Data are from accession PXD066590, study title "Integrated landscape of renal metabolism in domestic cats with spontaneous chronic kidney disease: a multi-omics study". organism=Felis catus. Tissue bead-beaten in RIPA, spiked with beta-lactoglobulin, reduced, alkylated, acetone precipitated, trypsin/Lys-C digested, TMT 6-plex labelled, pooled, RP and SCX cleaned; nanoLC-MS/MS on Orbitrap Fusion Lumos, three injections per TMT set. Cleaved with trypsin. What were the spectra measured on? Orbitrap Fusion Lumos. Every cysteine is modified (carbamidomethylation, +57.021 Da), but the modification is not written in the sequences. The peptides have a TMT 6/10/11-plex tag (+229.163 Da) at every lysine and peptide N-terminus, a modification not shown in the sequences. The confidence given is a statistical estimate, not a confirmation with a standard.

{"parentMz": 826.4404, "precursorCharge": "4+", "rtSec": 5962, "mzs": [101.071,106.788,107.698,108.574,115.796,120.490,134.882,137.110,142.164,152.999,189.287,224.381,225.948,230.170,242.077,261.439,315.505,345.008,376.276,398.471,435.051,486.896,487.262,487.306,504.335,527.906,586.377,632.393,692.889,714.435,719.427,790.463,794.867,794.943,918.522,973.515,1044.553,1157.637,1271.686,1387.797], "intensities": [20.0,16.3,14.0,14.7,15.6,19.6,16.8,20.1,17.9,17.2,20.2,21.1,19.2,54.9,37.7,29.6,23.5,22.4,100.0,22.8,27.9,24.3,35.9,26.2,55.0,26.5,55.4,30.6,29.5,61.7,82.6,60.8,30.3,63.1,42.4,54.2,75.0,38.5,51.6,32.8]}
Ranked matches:
1. VSGLQGSDALNIQQNQTSGGSLQASQQK [high]
Mods: only the fixed ones; Calculated mass: 3301.7268 Da; Intensity explained: 57%; Protein: C2H2-type domain-containing protein (SP1, A0ABI8A383); Residues: 359-386; Species: Felis catus
What each peak is: y1+ +K = 376.276, y2+ +Q = 504.335, y3+ +Q = 632.393, y4+ +S = 719.427, y5+ +A = 790.463, y6+ +Q = 918.522, b4+ = 586.377, b5+ +Q = 714.435, b8+ +GSD = 973.515, b9+ +A = 1044.553, b10+ +L = 1157.637, b11+ +N = 1271.686, y2-NH3+ = 487.306, Q immonium = 101.071, intact tag = 230.170